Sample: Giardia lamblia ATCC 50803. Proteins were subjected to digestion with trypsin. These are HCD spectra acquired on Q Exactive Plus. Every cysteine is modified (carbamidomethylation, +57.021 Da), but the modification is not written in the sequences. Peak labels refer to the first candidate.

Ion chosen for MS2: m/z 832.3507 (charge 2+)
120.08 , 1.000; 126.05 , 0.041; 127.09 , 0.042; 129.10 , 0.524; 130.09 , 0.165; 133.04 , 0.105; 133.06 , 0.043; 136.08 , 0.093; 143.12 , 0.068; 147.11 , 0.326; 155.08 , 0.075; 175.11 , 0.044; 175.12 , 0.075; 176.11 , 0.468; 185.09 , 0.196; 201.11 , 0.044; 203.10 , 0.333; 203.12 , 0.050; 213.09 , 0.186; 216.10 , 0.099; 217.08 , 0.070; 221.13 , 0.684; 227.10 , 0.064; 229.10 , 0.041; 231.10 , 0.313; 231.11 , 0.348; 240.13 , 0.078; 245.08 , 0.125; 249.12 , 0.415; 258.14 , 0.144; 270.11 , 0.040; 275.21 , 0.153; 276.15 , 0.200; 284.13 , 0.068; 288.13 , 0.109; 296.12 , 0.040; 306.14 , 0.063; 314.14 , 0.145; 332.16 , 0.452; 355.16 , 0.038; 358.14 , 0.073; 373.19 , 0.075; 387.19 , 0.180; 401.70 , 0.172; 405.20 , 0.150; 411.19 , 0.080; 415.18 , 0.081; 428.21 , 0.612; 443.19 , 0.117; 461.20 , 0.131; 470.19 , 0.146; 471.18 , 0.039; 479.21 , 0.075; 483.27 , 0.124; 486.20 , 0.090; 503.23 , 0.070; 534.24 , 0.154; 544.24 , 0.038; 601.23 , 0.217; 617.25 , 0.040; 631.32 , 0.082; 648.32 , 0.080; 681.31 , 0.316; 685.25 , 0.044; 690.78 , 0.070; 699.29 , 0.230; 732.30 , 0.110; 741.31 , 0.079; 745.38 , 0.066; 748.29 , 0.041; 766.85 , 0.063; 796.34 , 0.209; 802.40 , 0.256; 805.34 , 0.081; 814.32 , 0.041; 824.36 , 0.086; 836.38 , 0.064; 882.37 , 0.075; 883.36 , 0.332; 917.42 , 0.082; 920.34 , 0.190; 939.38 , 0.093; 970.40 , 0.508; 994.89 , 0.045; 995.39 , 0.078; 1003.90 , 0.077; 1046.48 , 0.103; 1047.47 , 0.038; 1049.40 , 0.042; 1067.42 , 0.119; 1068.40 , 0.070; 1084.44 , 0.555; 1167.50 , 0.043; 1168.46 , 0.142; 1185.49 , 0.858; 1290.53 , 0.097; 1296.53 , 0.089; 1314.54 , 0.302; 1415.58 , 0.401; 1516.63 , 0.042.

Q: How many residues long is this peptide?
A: Residue count: 14.

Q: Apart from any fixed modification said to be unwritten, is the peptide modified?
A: The answer is no.

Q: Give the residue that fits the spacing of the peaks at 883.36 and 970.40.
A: The gap comes to 87.04. The residue that fits is serine (S), residue mass 87.03.

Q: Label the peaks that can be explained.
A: 147.11: y1, 276.15: y2, 405.20: y3, 534.24: y4, 681.31: y5, 796.34: y6, 883.36: y7, 970.40: y8, 1084.44: y9, 1185.49: y10, 1314.54: y11, 1415.58: y12, 1516.63: y13, 249.12: b2, 479.21: b4, 129.10: y1-H2O, 130.09: y1-NH3, 258.14: y2-H2O, 387.19: y3-H2O, 1067.42: y9-NH3, 1168.46: y10-NH3, 1296.53: y11-H2O, 699.29: y12-H2O^2, 231.11: b2-H2O, 332.16: b3-H2O, 461.20: b4-H2O, 221.13: a2, 175.11: int. TT-CO, 185.09: int. TT-H2O, 203.10: int. TT, 213.09: int. TE-H2O, 216.10: int. TN, 231.10: int. TE, 120.08: F immonium

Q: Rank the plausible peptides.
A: FTTETNSSDFEEEK (firm, 99%)

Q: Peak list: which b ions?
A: b2 and b4.

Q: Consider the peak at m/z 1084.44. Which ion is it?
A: The peak at m/z 1084.44 is y9: the last 9 residues (NSSDFEEEK), charge 1+.

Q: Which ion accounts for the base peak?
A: Peak at m/z 120.08, assigned F immonium: the immonium ion of phenylalanine.